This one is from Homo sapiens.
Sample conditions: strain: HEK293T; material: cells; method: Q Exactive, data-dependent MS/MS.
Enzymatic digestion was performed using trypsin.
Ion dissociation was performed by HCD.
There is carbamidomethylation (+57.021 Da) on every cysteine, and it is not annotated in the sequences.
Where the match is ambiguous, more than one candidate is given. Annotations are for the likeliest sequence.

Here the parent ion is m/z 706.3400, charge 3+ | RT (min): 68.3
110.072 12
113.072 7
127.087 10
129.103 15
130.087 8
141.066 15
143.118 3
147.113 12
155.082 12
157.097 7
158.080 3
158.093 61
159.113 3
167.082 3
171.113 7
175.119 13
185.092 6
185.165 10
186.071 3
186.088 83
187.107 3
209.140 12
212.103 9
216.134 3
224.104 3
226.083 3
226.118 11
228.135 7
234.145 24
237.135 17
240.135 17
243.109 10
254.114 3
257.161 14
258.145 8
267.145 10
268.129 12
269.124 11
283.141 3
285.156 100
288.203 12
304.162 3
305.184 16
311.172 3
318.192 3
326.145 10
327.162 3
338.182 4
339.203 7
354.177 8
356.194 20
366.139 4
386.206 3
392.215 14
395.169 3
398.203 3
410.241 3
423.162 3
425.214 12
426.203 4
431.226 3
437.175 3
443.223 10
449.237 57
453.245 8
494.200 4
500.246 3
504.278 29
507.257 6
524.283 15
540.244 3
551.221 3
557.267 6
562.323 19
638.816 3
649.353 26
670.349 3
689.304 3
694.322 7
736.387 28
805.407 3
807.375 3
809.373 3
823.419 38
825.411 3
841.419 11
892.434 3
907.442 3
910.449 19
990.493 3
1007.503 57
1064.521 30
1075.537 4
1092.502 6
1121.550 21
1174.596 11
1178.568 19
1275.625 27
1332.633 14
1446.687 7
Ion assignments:
147.113  y1 +K
234.145  y2 +S
305.184  y3 +A
392.215  y4 +S
449.237  y5 +G
562.323  y6 +I
649.353  y7 +S
736.387  y8 +S
823.419  y9 +S
910.449  y10 +S
1007.503  y11 +P
1064.521  y12 +G
1121.550  y13 +G
1178.568  y14 +G
1275.625  y15 +P
1332.633  y16 +G
1446.687  y17 +N
186.088  b2 +NA
285.156  b3 +V
356.194  b4 +A
443.223  b5 +S
670.349  b7 +VQ
841.419  b9 +NG
129.103  y1-H2O
130.087  y1-NH3
216.134  y2-H2O
431.226  y5-H2O
805.407  y9-H2O
892.434  y10-H2O
907.442  y21-H2O++
267.145  b3-H2O
268.129  b3-NH3
338.182  b4-H2O
425.214  b5-H2O
426.203  b5-NH3
524.283  b6-H2O
1092.502  b13-NH3
158.093  a2
257.161  a3
127.087  internal-GP-CO
143.118  internal-AV-CO
155.082  internal-GP
157.097  internal-PS-CO
159.113  internal-SV-CO
167.082  internal-PS-H2O
171.113  internal-AV
185.092  internal-PS
187.107  internal-SV
212.103  internal-GPG
228.135  internal-VQ
240.135  internal-VAS-H2O
243.109  internal-QN
258.145  internal-VAS
269.124  internal-NGP
326.145  internal-NGPG
386.206  internal-ASVQ
ID: NAVASVQNGPGGGPSSSSIGSASK with an M+1 precursor, 75%; or NAVASVQN(deam)GPGGGPSSSSIGSASK, 10%; or anything else, 15%
Protein match: THO complex subunit 2 (THOC2, Q8NI27)